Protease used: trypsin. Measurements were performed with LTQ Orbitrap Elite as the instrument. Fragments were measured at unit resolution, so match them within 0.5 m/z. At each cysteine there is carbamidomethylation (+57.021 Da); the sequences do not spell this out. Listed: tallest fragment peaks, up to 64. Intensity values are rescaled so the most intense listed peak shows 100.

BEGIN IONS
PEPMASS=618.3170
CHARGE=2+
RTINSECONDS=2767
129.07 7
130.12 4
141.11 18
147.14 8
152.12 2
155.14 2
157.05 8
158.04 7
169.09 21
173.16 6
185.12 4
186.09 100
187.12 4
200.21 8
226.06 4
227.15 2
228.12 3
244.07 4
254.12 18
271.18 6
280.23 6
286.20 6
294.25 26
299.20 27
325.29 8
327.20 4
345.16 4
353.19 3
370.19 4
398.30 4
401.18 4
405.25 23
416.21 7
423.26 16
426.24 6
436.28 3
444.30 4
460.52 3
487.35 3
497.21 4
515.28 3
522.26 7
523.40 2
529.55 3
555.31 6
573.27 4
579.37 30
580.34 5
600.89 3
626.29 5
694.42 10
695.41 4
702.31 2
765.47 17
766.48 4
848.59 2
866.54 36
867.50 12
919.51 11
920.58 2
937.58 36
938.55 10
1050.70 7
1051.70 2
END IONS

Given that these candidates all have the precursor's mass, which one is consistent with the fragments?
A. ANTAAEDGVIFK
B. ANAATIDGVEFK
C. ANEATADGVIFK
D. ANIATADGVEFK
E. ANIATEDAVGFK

The answer is D, ANIATADGVEFK. b and y ions matched in the spectrum: 4 for A, 8 for B, 6 for C, 13 for D and 9 for E.

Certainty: firm
Peak annotations:
* 147.14 = y1
* 294.25 = y2
* 423.26 = y3
* 522.26 = y4
* 579.37 = y5
* 694.42 = y6
* 765.47 = y7
* 866.54 = y8
* 937.58 = y9
* 1050.70 = y10
* 186.09 = b2
* 299.20 = b3
* 370.19 = b4
* 129.07 = y1-H2O
* 405.25 = y3-H2O
* 919.51 = y9-H2O
* 169.09 = b2-NH3
* 353.19 = b4-NH3
* 271.18 = a3
* 523.40 = y4 isotope
* 580.34 = y5 isotope
* 695.41 = y6 isotope
* 766.48 = y7 isotope
* 867.50 = y8 isotope
* 938.55 = y9 isotope
* 1051.70 = y10 isotope